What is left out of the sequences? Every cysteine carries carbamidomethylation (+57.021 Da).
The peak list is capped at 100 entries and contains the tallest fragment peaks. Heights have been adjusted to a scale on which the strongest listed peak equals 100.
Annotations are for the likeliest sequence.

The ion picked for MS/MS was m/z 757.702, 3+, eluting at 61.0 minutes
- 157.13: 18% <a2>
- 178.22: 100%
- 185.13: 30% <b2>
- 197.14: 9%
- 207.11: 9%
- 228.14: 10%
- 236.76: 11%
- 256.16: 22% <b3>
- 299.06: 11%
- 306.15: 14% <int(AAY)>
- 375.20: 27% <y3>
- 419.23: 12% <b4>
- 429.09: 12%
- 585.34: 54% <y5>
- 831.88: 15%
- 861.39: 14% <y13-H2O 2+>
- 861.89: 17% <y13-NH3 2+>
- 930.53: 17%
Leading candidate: IAAYLQSDQFCK[+114.0429]M[+15.9949]PINNK, 90%
Modified residues: a diglycine remnant of ubiquitin on K12 and oxidation on M13
Elemental formula: C98H155N27O31S2
Calculated monoisotopic mass: 2270.0824 Da
Cleavages seen: 5 of 17
Protein: Glutathione S-transferase Mu 3 (GSTM3, P21266)
Protein's organism: Homo sapiens

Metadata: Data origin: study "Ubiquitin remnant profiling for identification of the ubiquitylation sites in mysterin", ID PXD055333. The biological source of the sample is Homo sapiens. The sample: strain: HEK293T; material: cells; extract: K-ε-GG ubiquitin remnant peptide enrichment. Proteolysis was carried out with trypsin. Spectra were recorded on Orbitrap Fusion Lumos using HCD fragmentation.